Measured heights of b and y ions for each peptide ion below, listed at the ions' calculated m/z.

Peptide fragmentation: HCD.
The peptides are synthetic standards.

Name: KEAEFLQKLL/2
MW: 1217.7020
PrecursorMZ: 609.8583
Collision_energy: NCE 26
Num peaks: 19
132.102 2 y1
245.186 17 y2
258.145 3 b2
329.182 3 b3
373.281 12 y3
458.225 7 b4
487.769 7 b8(2+)
501.340 4 y4
544.311 100 b9(2+)
605.293 8 b5
614.424 5 y5
718.377 18 b6
761.492 7 y6
846.436 37 b7
890.535 4 y7
961.572 12 y8
974.531 32 b8
1087.615 1 b9
1090.614 15 y9

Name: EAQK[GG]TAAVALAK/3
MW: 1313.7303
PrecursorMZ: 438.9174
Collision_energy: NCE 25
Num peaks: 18
147.113 11 y1
201.087 2 b2
218.150 14 y2
251.173 8 y5(2+)
286.692 4 y6(2+)
322.211 3 y7(2+)
329.146 2 b3
331.234 17 y3
336.669 2 b5(2+)
372.188 2 b6(2+)
402.271 55 y4
493.803 9 y9(2+)
501.340 48 y5
572.377 100 y6
593.351 4 y11(2+)
643.414 42 y7
744.461 13 y8
814.405 5 b7

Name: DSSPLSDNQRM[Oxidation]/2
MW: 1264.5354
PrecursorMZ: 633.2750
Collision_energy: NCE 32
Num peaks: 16
166.053 5 y1
203.066 6 b2
290.098 2 b3
322.154 6 y2
387.151 6 b4
440.203 3 y7(2+)
450.213 5 y3
488.729 100 y8(2+)
532.245 13 y9(2+)
564.256 19 y4
679.283 20 y5
766.315 98 y6
879.399 30 y7
976.452 41 y8
1063.484 3 y9
1100.497 2 b10

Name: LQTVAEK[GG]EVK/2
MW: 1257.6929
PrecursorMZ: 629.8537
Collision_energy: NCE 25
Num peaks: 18
147.113 7 y1
242.150 44 b2
246.181 4 y2
343.198 13 b3
375.224 2 y3
442.266 2 b4
509.282 5 y8(2+)
513.303 3 b5
573.312 13 y9(2+)
617.362 6 y4
642.346 2 b6
746.404 9 y5
817.441 34 y6
916.510 24 y7
1013.526 2 b8
1017.557 100 y8
1112.595 3 b9
1145.616 3 y9

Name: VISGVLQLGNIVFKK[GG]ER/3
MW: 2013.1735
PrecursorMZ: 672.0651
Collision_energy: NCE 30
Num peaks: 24
175.119 3 y1
213.160 18 b2
300.192 3 b3
304.162 1 y2
357.213 8 b4
456.282 4 b5
546.299 4 y3
574.333 1 y8(2+)
602.844 11 y9(2+)
659.385 13 y10(2+)
674.394 4 y4
723.415 17 y11(2+)
779.957 36 y12(2+)
821.463 10 y5
829.491 6 y13(2+)
858.002 16 y14(2+)
901.518 100 y15(2+)
920.531 9 y6
958.060 7 y16(2+)
1033.615 2 y7
1147.658 2 y8
1204.680 11 y9
1317.764 6 y10
1445.822 2 y11

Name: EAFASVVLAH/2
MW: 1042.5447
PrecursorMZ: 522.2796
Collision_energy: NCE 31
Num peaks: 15
156.077 55 y1
201.087 51 b2
227.114 52 y2
269.671 2 y5(2+)
313.187 2 y6(2+)
340.198 45 y3
348.155 21 b3
419.193 3 b4
422.240 6 y8(2+)
439.266 62 y4
538.335 37 y5
625.367 100 y6
696.404 62 y7
843.472 27 y8
914.509 3 y9

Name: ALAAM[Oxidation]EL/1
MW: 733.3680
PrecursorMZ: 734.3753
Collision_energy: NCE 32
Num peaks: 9
185.128 41 b2
256.166 94 b3
261.145 14 y2
327.203 56 b4
408.180 100 y3
474.238 23 b5
479.217 24 y4
550.254 9 y5
603.281 18 b6

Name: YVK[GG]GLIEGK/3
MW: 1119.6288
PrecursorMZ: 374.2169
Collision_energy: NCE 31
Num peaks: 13
147.113 50 y1
204.134 100 y2
223.634 6 y4(2+)
263.139 22 b2
333.177 47 y3
429.756 10 y7(2+)
446.261 42 y4
505.277 5 b3
559.345 7 y5
562.298 6 b4
616.366 46 y6
675.382 7 b5
858.504 4 y7

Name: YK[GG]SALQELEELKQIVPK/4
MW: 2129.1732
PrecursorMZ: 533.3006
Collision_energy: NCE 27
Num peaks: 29
136.074 21 immonium Y
147.113 9 y1
244.166 58 y2
282.642 3 b4(2+)
339.184 10 b5(2+)
343.234 6 y3
356.739 2 y6(2+)
403.214 23 b6(2+)
406.208 5 b2
413.281 4 y7(2+)
467.735 5 b7(2+)
477.803 5 y8(2+)
485.280 11 y12(3+)
522.975 6 y13(3+)
542.324 25 y9(2+)
564.278 21 b4
584.377 5 y5
598.866 44 y10(2+)
656.377 9 y16(3+)
663.387 100 y11(2+)
677.362 32 b5
712.472 4 y6
727.417 59 y12(2+)
783.959 16 y13(2+)
805.420 13 b6
825.556 4 y7
862.993 7 y15(2+)
934.463 5 b7
1196.725 3 y10

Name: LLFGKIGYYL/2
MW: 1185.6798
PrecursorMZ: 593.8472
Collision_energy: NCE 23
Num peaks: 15
132.102 4 y1
227.175 41 b2
295.165 7 y2
374.244 3 b3
480.763 11 y8(2+)
528.300 2 b9(2+)
537.305 4 y9(2+)
628.334 1 y5
672.444 1 b6
756.429 2 y6
813.451 19 y7
892.529 10 b8
960.519 100 y8
1055.592 7 b9
1073.603 6 y9

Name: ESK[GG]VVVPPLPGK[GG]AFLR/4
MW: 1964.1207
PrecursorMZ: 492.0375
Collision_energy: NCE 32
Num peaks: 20
175.119 8 y1
288.203 7 y2
329.182 2 b5(2+)
374.727 2 y5(2+)
403.908 6 y10(3+)
435.271 9 y3
451.764 36 y7(2+)
459.220 2 b3
506.309 14 y4
508.306 5 y8(2+)
556.832 11 y9(2+)
558.288 5 b4
605.359 100 y10(2+)
657.357 12 b5
748.446 2 y5
756.425 6 b6
805.468 5 y6
902.521 38 y7
1015.605 4 y8
1112.657 8 y9

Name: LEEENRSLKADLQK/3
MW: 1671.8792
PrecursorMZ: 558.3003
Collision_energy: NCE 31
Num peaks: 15
147.113 10 y1
243.134 23 b2
275.171 5 y2
372.177 2 b3
388.255 10 y3
503.282 4 y4
550.291 2 b9(2+)
574.320 12 y5
586.841 5 y10(2+)
643.323 4 b11(2+)
651.362 18 y11(2+)
715.884 100 y12(2+)
763.894 1 b13(2+)
780.405 82 y13(2+)
1285.638 4 b11

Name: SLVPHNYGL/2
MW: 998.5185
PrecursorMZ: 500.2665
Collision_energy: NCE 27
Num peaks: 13
132.102 9 y1
189.123 6 y2
201.123 91 b2
300.192 11 b3
352.187 2 y3
400.208 9 y7(2+)
466.230 4 y4
603.289 22 y5
648.346 2 b6
700.341 100 y6
799.410 46 y7
811.410 3 b7
868.431 5 b8